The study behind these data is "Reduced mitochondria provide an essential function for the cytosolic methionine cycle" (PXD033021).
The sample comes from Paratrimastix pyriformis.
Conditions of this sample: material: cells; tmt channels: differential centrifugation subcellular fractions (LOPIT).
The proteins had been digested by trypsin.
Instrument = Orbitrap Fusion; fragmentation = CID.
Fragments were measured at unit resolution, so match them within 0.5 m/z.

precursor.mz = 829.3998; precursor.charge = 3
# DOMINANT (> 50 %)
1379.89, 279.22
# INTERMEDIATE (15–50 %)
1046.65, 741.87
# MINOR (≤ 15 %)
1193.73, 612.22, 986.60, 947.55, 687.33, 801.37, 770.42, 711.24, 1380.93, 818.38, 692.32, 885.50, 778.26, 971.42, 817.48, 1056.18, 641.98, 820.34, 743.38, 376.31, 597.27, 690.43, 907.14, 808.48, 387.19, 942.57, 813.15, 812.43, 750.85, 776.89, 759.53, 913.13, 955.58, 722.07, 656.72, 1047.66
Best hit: [TMT6plex]-VFC[Carbamidomethyl]DFGPTFTVTDPTGENPR - 0.60
Neutral mass: 2485.178 Da
Peak assignments:
- 741.87: b11-H2O++
- 750.85: b11++
- 770.42: y7
- 801.37: b12++
- 885.50: y8
- 955.58: b6
- 986.60: y9 or b16++